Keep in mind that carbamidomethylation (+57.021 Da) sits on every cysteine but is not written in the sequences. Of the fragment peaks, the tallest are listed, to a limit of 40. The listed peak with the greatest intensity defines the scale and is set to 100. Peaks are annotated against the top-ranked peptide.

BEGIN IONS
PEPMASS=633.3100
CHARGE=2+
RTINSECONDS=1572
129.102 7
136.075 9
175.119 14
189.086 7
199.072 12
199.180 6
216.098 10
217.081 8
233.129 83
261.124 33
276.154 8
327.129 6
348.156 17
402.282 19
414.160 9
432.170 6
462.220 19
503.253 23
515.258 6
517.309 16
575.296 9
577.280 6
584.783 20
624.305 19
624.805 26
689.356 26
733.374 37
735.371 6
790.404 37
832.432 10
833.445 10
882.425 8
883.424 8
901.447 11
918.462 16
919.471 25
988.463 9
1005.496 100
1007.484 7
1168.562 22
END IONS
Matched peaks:
y1 175.119
y3 402.282
y4 517.309
y6 689.356
y7 790.404
y8 918.462
y9 1005.496
y9++ 503.253
y10 1168.562
y10++ 584.783
b2 261.124
b3 348.156
y8-NH3 901.447
y9-NH3 988.463
a2 233.129
precursor-H2O++ 624.305
int SQ 216.098
immonium Y 136.075
precursor-H2O++ isotope 624.805
First choice: PYSQTGDDKVR
Posterior probability: 99%
Precursor error: +0.5 ppm
Species: Homo sapiens
Neutral mass: 1264.605 Da

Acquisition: Organism of origin: Homo sapiens. Fragmentation type: HCD.